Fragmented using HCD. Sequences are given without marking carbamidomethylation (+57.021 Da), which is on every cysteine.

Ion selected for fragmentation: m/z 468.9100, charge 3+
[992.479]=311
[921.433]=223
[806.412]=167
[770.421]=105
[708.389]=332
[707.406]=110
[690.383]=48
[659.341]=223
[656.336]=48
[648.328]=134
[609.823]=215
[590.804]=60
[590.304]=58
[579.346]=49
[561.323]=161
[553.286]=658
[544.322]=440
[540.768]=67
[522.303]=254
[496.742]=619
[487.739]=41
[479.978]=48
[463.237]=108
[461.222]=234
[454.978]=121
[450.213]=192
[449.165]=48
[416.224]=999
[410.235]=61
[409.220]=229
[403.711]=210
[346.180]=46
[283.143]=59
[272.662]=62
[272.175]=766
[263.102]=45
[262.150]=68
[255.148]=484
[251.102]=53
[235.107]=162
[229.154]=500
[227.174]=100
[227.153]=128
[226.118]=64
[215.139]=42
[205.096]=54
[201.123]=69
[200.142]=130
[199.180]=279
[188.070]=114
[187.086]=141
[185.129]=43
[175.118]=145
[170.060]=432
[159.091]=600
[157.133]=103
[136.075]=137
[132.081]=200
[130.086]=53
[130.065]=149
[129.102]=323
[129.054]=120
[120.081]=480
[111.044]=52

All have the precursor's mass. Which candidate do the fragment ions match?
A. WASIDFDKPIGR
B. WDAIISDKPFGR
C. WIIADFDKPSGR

It is C, WIIADFDKPSGR. Totals of matched b and y ions: 2 for A, 4 for B and 13 for C.

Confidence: 90%
Peak assignments:
  120.081 imm(F)
  157.133 int(IA-CO)
  159.091 imm(W)
  175.118 y1
  185.129 int(IA)
  199.180 int(II-CO)
  227.174 int(II)
  235.107 int(DF-CO)
  263.102 int(DF)
  272.175 a2
  272.662 y5^2+
  403.711 y7^2+
  416.224 y4
  449.165 int(ADFD)
  461.222 y8^2+
  463.237 precursor-NH3^3+
  487.739 y9-H2O^2+
  496.742 y9^2+
  544.322 y5
  553.286 y10^2+
  609.823 y11^2+
  659.341 y6
  806.412 y7
  921.433 y8
  992.479 y9